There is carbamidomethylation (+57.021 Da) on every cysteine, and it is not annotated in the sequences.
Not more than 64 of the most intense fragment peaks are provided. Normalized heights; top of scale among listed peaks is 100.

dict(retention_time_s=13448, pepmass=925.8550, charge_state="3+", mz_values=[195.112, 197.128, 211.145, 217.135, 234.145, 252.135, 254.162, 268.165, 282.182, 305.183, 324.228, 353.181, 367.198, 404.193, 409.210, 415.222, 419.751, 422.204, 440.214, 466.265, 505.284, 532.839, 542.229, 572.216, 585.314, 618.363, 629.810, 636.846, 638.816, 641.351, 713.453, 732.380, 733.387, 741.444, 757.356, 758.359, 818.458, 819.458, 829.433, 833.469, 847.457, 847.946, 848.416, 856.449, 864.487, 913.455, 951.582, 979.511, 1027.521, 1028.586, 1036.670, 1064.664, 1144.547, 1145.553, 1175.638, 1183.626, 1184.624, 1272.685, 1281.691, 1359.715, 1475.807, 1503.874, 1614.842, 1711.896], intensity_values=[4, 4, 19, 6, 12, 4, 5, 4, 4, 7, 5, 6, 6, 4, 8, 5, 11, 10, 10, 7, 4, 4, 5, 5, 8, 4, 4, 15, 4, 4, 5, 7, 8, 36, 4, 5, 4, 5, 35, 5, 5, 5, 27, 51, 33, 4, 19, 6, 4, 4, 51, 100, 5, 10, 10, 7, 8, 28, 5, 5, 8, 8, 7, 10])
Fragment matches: {"195.112": "int PP", "197.128": "int PV", "211.145": "int PL", "234.145": "y2", "252.135": "int PPG", "254.162": "b2", "305.183": "y3", "324.228": "int PLL", "353.181": "int PPGT", "409.210": "int PPVD", "419.751": "b8++", "440.214": "int PPGTS", "532.839": "b10++", "636.846": "y12++", "713.453": "a7", "741.444": "b7", "847.457": "y8-NH3", "847.946": "y17-NH3++", "856.449": "y17++", "864.487": "y8", "951.582": "b9", "979.511": "y9", "1036.670": "a10", "1064.664": "b10", "1175.638": "y11", "1272.685": "y12", "1359.715": "y13", "1503.874": "b15", "1614.842": "y16", "1711.896": "y17"}
Call: RPPPPPVPLLPPGTSPPVDPFTTLASK (99%)
Molecular formula: C131H207N31O35; Monoisotopic mass: 2774.5371 Da; Mass error: +2.2 ppm; Share of listed intensity explained: 67%; Neutral mass: 2774.543 Da; Order taken from the database: R1-P2, P3-V7, P12-T14, P17-V18, P20-L24, S26-K27

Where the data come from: Sample: Homo sapiens. The sample: material: cell line; strain: CAOV3. Proteins were proteolysed with trypsin. How were the ions fragmented? By HCD.